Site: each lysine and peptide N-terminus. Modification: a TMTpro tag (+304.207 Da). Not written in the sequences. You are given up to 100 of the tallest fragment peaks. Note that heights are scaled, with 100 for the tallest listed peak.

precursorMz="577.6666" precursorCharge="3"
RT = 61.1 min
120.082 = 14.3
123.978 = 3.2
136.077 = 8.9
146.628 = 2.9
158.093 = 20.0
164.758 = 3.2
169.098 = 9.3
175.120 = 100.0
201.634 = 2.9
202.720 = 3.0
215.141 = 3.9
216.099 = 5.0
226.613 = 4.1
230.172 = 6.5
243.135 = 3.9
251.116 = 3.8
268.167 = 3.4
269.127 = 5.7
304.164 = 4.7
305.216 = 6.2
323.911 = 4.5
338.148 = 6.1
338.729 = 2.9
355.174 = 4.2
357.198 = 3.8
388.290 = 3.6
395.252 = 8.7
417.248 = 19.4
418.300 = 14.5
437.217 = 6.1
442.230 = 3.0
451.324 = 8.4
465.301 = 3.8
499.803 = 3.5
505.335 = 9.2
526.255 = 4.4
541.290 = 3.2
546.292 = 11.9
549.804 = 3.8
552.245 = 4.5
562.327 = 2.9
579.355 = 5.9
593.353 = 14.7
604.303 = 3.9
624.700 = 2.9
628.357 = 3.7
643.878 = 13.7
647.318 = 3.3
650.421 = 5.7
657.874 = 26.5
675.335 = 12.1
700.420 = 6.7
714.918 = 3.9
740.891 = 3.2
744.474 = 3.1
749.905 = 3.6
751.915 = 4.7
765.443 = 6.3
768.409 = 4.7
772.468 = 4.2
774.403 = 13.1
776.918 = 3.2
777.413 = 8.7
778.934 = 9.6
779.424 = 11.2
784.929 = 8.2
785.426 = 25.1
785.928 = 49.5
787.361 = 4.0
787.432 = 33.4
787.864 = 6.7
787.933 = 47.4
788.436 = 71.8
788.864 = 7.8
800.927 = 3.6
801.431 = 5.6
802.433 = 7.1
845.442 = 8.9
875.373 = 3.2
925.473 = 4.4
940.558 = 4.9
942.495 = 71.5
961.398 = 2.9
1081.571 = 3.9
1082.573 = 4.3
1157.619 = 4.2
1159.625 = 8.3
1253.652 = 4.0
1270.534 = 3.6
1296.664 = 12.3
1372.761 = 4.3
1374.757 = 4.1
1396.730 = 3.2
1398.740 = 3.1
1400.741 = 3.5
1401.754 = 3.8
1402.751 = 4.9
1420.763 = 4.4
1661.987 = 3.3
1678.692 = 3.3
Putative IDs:
#1 LSQRPAVEELER, probability 0.99
Molecular formula: C68[13C]7H128N20[15N]2O24
Calculated mass: 1729.9647 Da
Mass error: +7.6 ppm
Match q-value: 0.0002
From protein: Phosphatase and actin regulator 3 (Phactr3, Q8BYK5)
Taxon: Mus musculus
Measured neutral mass: 1729.978 Da
Residues the ladder does not order: none
Ions assigned: 175.120 = y1+, 304.164 = y2+, 417.248 = y3+, 546.292 = y4+, 675.335 = y5+, 774.403 = y6+, 845.442 = y7+, 942.495 = y8+, 549.804 = y9++, 418.300 = b1+, 505.335 = b2+, 395.252 = b4++, 593.353 = b8++, 657.874 = b9++, 778.934 = b11++, 158.093 = y1-NH3+, 925.473 = y8-NH3+, 1081.571 = y9-NH3+, 541.290 = y9-NH3++, 1296.664 = y11-NH3+, 772.468 = b4-NH3+, 940.558 = b6-NH3+, 268.167 = int PAV, 526.255 = int PAVEE, 305.216 = whole tag, 1082.573 = y9-NH3+ iso1

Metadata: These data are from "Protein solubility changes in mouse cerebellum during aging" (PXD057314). The sample comes from Mus musculus. The sample: run type: fraction series; material: cerebellum; fraction: 54. Protein digestion was performed with trypsin. Measured on Orbitrap Exploris 480 (HCD).